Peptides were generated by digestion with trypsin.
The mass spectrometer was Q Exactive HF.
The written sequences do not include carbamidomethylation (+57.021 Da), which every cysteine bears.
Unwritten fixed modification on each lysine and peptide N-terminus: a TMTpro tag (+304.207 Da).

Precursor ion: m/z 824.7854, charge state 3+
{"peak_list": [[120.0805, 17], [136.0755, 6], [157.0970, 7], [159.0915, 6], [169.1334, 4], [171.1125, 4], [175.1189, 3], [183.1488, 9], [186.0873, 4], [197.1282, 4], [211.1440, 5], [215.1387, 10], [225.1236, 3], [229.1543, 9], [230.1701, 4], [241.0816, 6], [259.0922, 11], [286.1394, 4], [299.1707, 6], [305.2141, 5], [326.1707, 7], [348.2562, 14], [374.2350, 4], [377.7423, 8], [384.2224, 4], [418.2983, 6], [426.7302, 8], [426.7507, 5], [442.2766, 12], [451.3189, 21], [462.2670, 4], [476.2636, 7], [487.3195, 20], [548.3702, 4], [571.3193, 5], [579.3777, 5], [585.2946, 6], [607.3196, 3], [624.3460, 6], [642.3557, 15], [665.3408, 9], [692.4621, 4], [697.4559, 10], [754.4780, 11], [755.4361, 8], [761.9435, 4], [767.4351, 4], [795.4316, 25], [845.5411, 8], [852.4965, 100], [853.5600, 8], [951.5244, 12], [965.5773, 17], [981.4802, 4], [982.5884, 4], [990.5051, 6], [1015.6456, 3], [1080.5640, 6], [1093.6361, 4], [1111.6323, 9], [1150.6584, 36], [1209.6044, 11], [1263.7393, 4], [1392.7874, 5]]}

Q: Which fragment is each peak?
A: y8+ = 852.4965; y11+ = 1150.6584; b4+ = 795.4316; b2-H3PO4+ = 487.3195; y9+ = 965.5773; y6+ = 642.3557; y4+ = 442.2766; b6+ = 951.5244; b8+ = 1209.6044; b5-H3PO4+ = 754.4780; int(EE) = 259.0922; b4-H3PO4+ = 697.4559; y2+ = 229.1543; b8-H3PO4+ = 1111.6323; y7+ = 755.4361; int(GV) = 157.0970; int(LGQ) = 299.1707; y6-H2O+ = 624.3460; b7+ = 1080.5640; int(EE-H2O) = 241.0816; b2+ = 585.2946; y13+ = 1392.7874; y8++ = 426.7507; y2-H2O+ = 211.1440; whole tag = 305.2141; y5+ = 571.3193; b7-H3PO4+ = 982.5884; y12+ = 1263.7393; int(GVE) = 286.1394; y10+ = 1093.6361; a4+ = 767.4351; int(GQ) = 186.0873; int(LG) = 171.1125

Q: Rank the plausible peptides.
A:
* S(ph)LPLGVEELGQLPLAEGRPL (very strong)

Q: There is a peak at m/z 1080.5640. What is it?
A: That peak, m/z 1080.5640, is b7+: the first 7 residues (SLPLGVE), charge 1+.

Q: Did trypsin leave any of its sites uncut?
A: It has none.

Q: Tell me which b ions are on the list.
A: b2, b4, b6, b7 and b8.